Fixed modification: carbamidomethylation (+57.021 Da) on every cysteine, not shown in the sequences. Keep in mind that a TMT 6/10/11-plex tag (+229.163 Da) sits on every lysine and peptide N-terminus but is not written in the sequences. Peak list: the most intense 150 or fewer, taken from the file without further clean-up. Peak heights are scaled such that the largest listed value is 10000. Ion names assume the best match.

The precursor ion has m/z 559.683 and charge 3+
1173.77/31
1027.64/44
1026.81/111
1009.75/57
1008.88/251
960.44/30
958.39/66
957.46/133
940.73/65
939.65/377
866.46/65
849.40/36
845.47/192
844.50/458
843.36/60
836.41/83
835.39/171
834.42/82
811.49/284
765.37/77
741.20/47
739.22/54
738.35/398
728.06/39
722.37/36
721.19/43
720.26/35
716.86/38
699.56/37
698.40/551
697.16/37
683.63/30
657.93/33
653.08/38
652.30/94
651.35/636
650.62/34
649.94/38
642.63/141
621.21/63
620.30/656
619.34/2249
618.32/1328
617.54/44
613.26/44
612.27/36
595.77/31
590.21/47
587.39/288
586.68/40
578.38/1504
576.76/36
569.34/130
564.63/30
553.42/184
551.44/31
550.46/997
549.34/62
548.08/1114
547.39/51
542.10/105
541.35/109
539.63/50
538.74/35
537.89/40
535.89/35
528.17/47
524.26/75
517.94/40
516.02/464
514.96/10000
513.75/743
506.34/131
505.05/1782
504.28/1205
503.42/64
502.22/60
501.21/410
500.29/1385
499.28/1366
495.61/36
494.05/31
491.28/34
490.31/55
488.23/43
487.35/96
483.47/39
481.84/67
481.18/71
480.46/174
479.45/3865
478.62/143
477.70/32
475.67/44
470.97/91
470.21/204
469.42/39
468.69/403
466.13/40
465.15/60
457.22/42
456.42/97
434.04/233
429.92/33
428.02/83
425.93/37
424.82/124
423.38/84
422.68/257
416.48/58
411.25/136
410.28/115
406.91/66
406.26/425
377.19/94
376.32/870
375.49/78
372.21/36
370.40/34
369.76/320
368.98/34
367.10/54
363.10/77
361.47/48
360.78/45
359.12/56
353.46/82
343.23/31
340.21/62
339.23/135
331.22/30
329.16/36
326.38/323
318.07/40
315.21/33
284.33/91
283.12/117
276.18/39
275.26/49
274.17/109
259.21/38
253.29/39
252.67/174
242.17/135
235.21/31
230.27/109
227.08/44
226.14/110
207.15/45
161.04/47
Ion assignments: y_3^2+ 326.38, y_4^2+ 369.76, y_1 376.32, y_1 isotope 377.19, b_5^2+ 406.26, y_5^2+ 434.04, b_6^2+ 470.21, y_2 504.28, b_7-H2O^2+ 505.05, b_7^2+ 513.75, b_8-H2O^2+ 578.38, b_8^2+ 587.39, b_4 698.40, b_4 isotope 699.56, y_4 738.35, y_4 isotope 739.22, b_5 811.49, b_6 939.65, b_6 isotope 940.73
Peptide candidates:
- ILLELQSFQK: 90%
Chemical formula: C73[13C]8H135N15[15N]2O20
Monoisotopic mass: 1676.0278 Da
Explained intensity: 23%
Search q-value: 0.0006
Protein: Alpha-1,6-mannosyl-glycoprotein 2-beta-N-acetylglucosaminyltransferase (PAPYR_3117, A0ABQ8US04)
Protein's organism: Paratrimastix pyriformis
Residues the ladder does not order: I1-E4

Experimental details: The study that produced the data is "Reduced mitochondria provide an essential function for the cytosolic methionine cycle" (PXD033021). The sample was obtained from Paratrimastix pyriformis. Conditions of this sample: material: cells; tmt channels: differential centrifugation subcellular fractions (LOPIT). Digestion: trypsin. For these measurements the instrument was Orbitrap Fusion and fragmentation was done by CID. Fragment m/z values are accurate only to about 0.5.